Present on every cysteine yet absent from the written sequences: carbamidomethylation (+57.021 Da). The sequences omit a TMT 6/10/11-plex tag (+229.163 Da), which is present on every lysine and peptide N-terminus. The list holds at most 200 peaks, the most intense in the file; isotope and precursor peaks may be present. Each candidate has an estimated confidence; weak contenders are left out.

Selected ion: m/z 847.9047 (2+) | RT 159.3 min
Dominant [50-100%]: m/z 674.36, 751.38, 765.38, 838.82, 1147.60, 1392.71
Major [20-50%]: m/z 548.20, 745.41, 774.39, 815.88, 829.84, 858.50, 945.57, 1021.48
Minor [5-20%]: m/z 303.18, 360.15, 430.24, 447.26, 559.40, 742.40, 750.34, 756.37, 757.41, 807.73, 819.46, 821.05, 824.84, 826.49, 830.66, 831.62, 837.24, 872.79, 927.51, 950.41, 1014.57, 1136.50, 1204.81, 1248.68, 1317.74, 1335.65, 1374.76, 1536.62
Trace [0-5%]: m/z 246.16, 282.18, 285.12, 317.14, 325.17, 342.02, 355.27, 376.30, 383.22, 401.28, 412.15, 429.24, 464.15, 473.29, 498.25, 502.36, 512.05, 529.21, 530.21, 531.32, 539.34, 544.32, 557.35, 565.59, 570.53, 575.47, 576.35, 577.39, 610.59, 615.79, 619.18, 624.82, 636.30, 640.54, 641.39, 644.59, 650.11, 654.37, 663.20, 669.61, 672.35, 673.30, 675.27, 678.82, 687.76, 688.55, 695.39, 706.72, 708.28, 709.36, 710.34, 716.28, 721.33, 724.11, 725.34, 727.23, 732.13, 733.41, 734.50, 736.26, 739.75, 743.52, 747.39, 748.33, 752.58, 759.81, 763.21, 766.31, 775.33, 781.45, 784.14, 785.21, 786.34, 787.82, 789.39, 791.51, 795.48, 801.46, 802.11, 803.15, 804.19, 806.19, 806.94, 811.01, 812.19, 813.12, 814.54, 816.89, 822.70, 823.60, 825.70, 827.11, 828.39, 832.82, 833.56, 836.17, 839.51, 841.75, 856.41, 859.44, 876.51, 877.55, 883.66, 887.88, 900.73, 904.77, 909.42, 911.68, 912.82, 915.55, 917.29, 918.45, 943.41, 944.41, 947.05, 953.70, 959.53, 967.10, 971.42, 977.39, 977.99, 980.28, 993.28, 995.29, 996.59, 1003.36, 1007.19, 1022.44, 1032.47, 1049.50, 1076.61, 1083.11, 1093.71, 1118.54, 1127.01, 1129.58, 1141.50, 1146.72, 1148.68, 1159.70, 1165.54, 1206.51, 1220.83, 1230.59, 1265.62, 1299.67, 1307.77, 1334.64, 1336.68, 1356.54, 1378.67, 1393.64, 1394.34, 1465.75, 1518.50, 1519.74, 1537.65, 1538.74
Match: SLEDALSSDTSGHF
Estimated confidence: firm
Chemical formula: C69[13C]4H112N17[15N]O28
Theoretical neutral mass: 1693.7998 Da
Precursor error: -2.9 ppm
Precursor neutral mass: 1693.795 Da
Residues whose order the peaks leave open: none
Peak assignments: 303.18 (y2), 360.15 (y3), 447.26 (y4), 548.20 (y5), 663.20 (y6), 750.34 (y7), 837.24 (y8), 950.41 (y9), 1021.48 (y10), 1136.50 (y11), 1265.62 (y12), 1378.67 (y13), 317.14 (b1), 430.24 (b2), 559.40 (b3), 674.36 (b4), 745.41 (b5), 858.50 (b6), 945.57 (b7), 1032.47 (b8), 1147.60 (b9), 1248.68 (b10), 1335.65 (b11), 1392.71 (b12), 765.38 (b13(2+)), 285.12 (y2-H2O), 530.21 (y5-H2O), 1118.54 (y11-H2O), 927.51 (b7-H2O), 1014.57 (b8-H2O), 1129.58 (b9-H2O), 1230.59 (b10-H2O), 1317.74 (b11-H2O), 1374.76 (b12-H2O), 756.37 (b13-H2O(2+)), 838.82 (prec-H2O(2+)), 675.27 (b4 isotope), 859.44 (b6 isotope), 1022.44 (y10 isotope), 1148.68 (b9 isotope), 1336.68 (b11 isotope), 1393.64 (b12 isotope)

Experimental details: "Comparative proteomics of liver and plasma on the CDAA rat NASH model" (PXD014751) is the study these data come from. The analysed material came from Rattus norvegicus. Recorded for this sample: strain: Han Wistar (RjHan:WI); time: 12 weeks on diet; diet: CDAA and CSAA animals mixed in one TMT plex. Digestion enzyme: trypsin. The spectra come from Orbitrap Fusion Lumos, and fragmentation was by CID. Fragment m/z values are accurate only to about 0.5.